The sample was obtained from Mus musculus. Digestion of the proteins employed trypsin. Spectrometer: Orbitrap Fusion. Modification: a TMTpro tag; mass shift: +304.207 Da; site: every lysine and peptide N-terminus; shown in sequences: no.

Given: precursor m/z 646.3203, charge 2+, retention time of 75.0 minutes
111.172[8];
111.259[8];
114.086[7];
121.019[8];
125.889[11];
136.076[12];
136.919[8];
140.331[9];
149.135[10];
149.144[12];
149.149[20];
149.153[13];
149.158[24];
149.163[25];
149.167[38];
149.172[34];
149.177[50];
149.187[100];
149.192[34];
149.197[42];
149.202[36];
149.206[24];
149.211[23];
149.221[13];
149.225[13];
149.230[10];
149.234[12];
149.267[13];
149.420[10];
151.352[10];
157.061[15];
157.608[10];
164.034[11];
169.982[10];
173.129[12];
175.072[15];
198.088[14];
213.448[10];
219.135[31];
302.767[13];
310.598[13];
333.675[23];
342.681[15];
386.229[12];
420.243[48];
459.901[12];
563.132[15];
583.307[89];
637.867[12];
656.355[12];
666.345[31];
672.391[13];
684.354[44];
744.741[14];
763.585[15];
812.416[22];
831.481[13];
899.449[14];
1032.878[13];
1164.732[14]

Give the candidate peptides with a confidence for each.
DYTQSSSSL
Assignment confidence: 98%
Could also be: n/a

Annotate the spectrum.
* 136.076 = Imm-Y
* 219.135 = y2
* 420.243 = b1
* 583.307 = b2
* 656.355 = a3
* 666.345 = b3-18
* 684.354 = b3
* 812.416 = b4
* 899.449 = b5

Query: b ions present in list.
b1, b2, b3, b4 and b5.

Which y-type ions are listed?
y2.

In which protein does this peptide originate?
Metabotropic glutamate receptor 5 (Grm5, Q3UVX5), residues 1195 to 1203.